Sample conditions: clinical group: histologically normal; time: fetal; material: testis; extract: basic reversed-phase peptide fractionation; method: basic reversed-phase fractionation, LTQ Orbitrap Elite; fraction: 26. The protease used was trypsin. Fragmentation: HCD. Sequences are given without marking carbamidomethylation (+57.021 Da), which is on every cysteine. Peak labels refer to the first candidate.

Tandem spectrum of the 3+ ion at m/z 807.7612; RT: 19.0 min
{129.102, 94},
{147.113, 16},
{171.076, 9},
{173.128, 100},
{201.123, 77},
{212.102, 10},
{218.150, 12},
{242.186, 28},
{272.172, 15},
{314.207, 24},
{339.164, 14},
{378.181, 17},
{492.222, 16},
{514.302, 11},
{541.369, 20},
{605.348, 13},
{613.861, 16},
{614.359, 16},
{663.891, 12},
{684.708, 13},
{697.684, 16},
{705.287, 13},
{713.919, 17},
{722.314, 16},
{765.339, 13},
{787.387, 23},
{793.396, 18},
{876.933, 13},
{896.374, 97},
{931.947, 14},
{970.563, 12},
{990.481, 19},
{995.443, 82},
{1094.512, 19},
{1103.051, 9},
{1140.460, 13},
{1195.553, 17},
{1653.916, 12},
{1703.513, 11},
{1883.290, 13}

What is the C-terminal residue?
That is lysine (K).

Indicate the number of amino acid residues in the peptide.
Residue count: 22.

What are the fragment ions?
m/z 129.102: y1-H2O
m/z 147.113: y1
m/z 173.128: a2
m/z 201.123: b2
m/z 218.150: y2
m/z 242.186: int(IK)
m/z 314.207: b3
m/z 378.181: y3
m/z 492.222: y4
m/z 541.369: b5
m/z 605.348: b11-NH3²⁺
m/z 613.861: b11²⁺
m/z 614.359: b11²⁺ iso1
m/z 705.287: y6-NH3
m/z 713.919: b13²⁺
m/z 722.314: y6
m/z 896.374: y8
m/z 931.947: y17-H2O²⁺
m/z 970.563: b9
m/z 990.481: y18²⁺
m/z 995.443: y9
m/z 1094.512: y10
m/z 1195.553: y11

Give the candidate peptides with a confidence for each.
TVIKVEKGDKQTVVSSTENCAK (prob. 0.99)

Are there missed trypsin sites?
3 (after K4, K7 and K10).

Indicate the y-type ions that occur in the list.
y1, y2, y3, y4, y6, y8, y9, y10, y11 and y18.

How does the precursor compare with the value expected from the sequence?
Error in ppm: +1.5 (calculated m/z 807.7600).